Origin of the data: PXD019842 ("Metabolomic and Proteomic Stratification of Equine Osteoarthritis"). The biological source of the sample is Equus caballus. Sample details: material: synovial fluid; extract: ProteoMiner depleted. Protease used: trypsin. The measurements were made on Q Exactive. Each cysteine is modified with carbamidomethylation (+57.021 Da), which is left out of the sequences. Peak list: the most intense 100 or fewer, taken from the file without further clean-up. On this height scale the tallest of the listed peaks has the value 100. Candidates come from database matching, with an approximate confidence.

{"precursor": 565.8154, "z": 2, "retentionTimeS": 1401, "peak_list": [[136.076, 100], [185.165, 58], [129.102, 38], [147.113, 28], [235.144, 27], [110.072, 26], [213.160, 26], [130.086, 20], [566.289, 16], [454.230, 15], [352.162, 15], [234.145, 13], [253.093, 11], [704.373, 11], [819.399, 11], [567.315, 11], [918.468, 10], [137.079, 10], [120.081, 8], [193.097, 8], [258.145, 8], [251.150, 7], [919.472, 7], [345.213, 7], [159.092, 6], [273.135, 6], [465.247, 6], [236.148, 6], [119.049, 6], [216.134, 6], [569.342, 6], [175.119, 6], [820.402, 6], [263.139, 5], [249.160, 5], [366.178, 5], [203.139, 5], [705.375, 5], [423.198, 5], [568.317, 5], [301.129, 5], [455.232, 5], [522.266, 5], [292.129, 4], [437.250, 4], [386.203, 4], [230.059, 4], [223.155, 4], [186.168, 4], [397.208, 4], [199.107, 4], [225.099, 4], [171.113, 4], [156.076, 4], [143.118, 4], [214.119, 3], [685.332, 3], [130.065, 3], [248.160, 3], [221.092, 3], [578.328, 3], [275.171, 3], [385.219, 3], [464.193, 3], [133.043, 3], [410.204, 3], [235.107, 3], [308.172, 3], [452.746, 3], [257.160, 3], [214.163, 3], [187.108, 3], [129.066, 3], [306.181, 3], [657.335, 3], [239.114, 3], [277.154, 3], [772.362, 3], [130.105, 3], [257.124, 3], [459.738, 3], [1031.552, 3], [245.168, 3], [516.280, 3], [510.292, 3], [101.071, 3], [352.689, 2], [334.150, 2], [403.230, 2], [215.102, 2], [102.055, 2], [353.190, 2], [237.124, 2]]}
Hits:
- VLVDHLGYSK: high, 99%
Mods: none
Formula: C52H83N13O15
Calculated mass: 1129.6132 Da
Matched intensity: 68%
Bonds covered: 8 of 9
Precursor neutral mass: 1129.616 Da
Annotation: Imm-H (110.072) | y(1)-H2O (129.102) | y(1)-NH3 (130.086) | y(1)-H2O iso1 (130.105) | Imm-Y (136.076) | Imm-Y iso1 (137.079) | int. LG-CO (143.118) | y(1) (147.113) | int. LG (171.113) | a(2) (185.165) | a(2) iso1 (186.168) | int. VD-CO (187.108) | int. GY-CO (193.097) | b(2) (213.160) | b(2) iso1 (214.163) | int. VD (215.102) | y(2)-H2O (216.134) | int. GY (221.092) | int. HL-CO (223.155) | int. DH-CO (225.099) | y(2) (234.145) | int. HL (251.150) | int. DH (253.093) | int. HLG (308.172) | int. VDH (352.162) | y(6)++ (352.689) | int. DHL (366.178) | y(3) (397.208) | y(7)++ (410.204) | int. DHLG (423.198) | y(4) (454.230) | y(4) iso1 (455.232) | y(8)++ (459.738) | int. LVDH (465.247) | y(9)++ (516.280) | y(6) (704.373) | y(6) iso1 (705.375) | y(7) (819.399) | y(7) iso1 (820.402) | y(8) (918.468) | y(8) iso1 (919.472) | y(9) (1031.552)